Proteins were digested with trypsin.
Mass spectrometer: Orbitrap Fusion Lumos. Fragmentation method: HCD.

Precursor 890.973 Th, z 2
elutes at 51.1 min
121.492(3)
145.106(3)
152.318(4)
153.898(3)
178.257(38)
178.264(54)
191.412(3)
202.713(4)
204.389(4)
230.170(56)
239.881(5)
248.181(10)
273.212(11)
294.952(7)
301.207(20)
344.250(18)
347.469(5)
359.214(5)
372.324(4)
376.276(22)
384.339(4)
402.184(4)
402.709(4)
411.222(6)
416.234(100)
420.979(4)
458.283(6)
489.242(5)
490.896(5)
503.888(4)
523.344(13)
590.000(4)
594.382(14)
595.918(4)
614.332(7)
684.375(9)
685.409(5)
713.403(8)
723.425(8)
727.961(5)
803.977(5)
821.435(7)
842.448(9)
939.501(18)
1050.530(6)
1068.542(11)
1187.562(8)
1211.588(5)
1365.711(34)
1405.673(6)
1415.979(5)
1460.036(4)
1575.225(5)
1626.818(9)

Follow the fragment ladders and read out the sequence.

The uncharged mass of the precursor at m/z 890.973 (2+) is 1779.931 Da.

y ladder, starting at 19.018 for water plus a proton, read from the C-terminus:
y1 376.276: +357.258 = K(+229.16)
y2 523.344: +147.068 = F
y3 594.382: +71.038 = A
y4 723.425: +129.043 = E
y6 939.501: +216.076 = perhaps D + T, or E + S (order unknown)
y7 1068.542: +129.041 = E
y? 1365.711: +297.169 = residues left unassigned
Last y ion to MH+: 415.23 = perhaps W, or A + D, or E + G, after taking off the terminal +229.16 (order unknown)

b series, read from the N-terminus, beginning at a proton (1.007):
b1 301.207: +300.200 = A with the terminal +229.16
b2 416.234: +115.027 = D
b4 614.332: +198.098 = perhaps P + T (order unknown)
b5 713.403: +99.071 = V
b6 842.448: +129.045 = E
b? 1187.562: +345.114 = residues left unassigned
b? 1405.673: +218.111 = perhaps A + F (order unknown)
From the final b ion to the whole peptide (MH+ minus water): 357.26 = K(+229.16)

Combined: (tmt)-AD<198.098>VE<216.076>EAFK(tmt). These steps give only the mass of each gap.

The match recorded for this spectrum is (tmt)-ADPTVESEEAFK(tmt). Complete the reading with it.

Gap 198.098 -> PT (198.100)
Gap 216.076 -> SE (216.075)
Total: 1779.930 Da calculated, 1779.931 Da from the precursor.

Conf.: 99%
Peak assignments:
* 376.276 = y1
* 523.344 = y2
* 594.382 = y3
* 723.425 = y4
* 939.501 = y6
* 1068.542 = y7
* 1365.711 = y10
* 301.207 = b1
* 416.234 = b2
* 614.332 = b4
* 713.403 = b5
* 842.448 = b6
* 1187.562 = b9
* 1405.673 = b11
* 1050.530 = y7-18
* 273.212 = a1
* 685.409 = a5
* 230.170 = intact tag